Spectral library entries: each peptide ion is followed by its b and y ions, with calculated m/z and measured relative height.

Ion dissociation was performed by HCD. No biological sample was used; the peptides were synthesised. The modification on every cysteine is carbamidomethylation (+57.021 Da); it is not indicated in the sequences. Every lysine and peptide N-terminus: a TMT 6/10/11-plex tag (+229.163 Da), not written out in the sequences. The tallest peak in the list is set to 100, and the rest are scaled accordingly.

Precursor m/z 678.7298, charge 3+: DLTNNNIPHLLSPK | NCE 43
345.1971	23	b1
376.2757	32	y1
458.2812	29	b2
462.2974	2	y6++
473.3285	100	y2
559.3289	23	b3
560.3605	40	y3
624.8303	2	b9++
673.3718	19	b4
673.4446	18	y4
786.5287	16	y5
787.4147	38	b5
901.4577	60	b6
923.5876	3	y6
1014.5417	13	b7
1020.6403	5	y7

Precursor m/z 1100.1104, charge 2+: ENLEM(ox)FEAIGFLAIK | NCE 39
359.2128	41	b1
376.2757	100	y1
473.2557	62	b2
489.3598	51	y2
560.3969	49	y3
586.3398	40	b3
673.4810	24	y4
715.3824	80	b4
820.5494	12	y5
862.4178	13	b5
877.5709	46	y6
990.6549	16	y7
1009.4862	5	b6
1061.6920	18	y8
1138.5288	12	b7
1190.7346	7	y9
1209.5659	11	b8
1322.6500	4	b9
1337.8031	7	y10
1379.6714	3	b10
1526.7399	2	b11
1639.8239	1	b12

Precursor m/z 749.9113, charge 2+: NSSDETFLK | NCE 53
344.2131	85	b1
376.2757	53	y1
431.2452	32	b2
489.3598	15	y2
518.2772	16	b3
633.3041	100	b4
636.4282	6	y3
737.4759	3	y4
762.3467	35	b5
863.3944	7	b6

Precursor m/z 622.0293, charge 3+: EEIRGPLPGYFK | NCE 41
359.2128	29	b1
376.2757	55	y1
379.2239	27	b4++
407.7346	7	b5++
420.7445	16	y5++
456.2610	7	b6++
488.2554	66	b2
512.8030	10	b7++
523.3442	55	y2
561.3295	4	b8++
589.8402	11	b9++
601.3395	28	b3
632.3742	4	y9++
671.3718	13	b10++
686.4075	25	y3
688.9162	26	y10++
743.4290	49	y4
744.9061	6	b11++
753.4375	15	y11++
757.4406	6	b4
814.4620	2	b5
840.4817	100	y5
911.5148	2	b6
953.5658	6	y6
1024.5989	9	b7
1050.6185	6	y7
1107.6400	11	y8
1178.6731	4	b9
1341.7365	2	b10
1488.8048	1	b11
1505.8678	1	y11

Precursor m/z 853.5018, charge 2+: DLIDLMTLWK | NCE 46
345.1971	100	b1
376.2757	23	y1
458.2812	41	b2
562.3550	18	y2
571.3653	17	b3
675.4391	6	y3
686.3922	95	b4
776.4868	4	y4
799.4763	22	b5
907.5273	2	y5
930.5168	9	b6
1031.5645	3	b7

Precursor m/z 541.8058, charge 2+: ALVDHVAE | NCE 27
148.0604	2	y1
219.0975	3	y2
318.1660	2	y3
383.2265	100	b5++
432.7607	60	b6++
455.2249	2	y4
468.2792	38	b7++
513.3598	2	b3
628.3867	19	b4
765.4457	12	b5

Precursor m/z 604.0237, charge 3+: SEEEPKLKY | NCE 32
317.2022	7	b1
446.2448	13	b2
505.3441	2	y4++
539.3391	11	y2
553.8705	100	y5++
575.2874	17	b3
579.8240	12	b6++
618.3918	20	y6++
636.3660	8	b7++
652.4232	9	y3
682.9131	14	y7++
704.3300	42	b4
747.4344	13	y8++
1106.7338	5	y5

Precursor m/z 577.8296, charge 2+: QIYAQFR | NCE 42
175.1190	84	y1
322.1874	15	y2
358.2288	100	b1
450.2459	8	y3
471.3128	84	b2
521.2831	13	y4
634.3762	61	b3
684.3464	19	y5
705.4133	41	b4
797.4304	21	y6
833.4719	16	b5

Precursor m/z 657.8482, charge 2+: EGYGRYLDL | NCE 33
132.1019	1	y1
247.1288	5	y2
359.2128	8	b1
396.7137	12	b5++
416.2343	2	b2
478.2454	3	b6++
534.7874	10	b7++
579.2976	4	b3
592.3009	100	b8++
636.3190	2	b4
736.3988	1	y6
899.4622	1	y7
956.4836	6	y8

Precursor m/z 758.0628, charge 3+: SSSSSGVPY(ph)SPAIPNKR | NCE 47
175.1190	33	y1
266.6920	3	y2++
317.2022	25	b1
323.7135	1	y3++
372.2399	27	y4++
404.2343	22	b2
428.7820	7	y5++
491.2663	24	b3
512.8269	7	y7++
532.3768	5	y2
556.3429	3	y8++
578.2983	24	b4
646.4198	2	y3
665.3303	35	b5
722.3518	100	b6
743.4725	34	y4
804.4290	2	y12++
821.4202	36	b7
856.5566	5	y5
927.5937	3	y6
1024.6465	9	y7
1111.6785	4	y8

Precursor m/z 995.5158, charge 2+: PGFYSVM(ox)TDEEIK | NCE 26
376.2757	4	y1
489.3598	2	y2
531.3129	2	b3
694.3762	2	b4
747.4450	3	y4
880.4766	1	b6
963.5196	100	y6
1243.5867	1	b9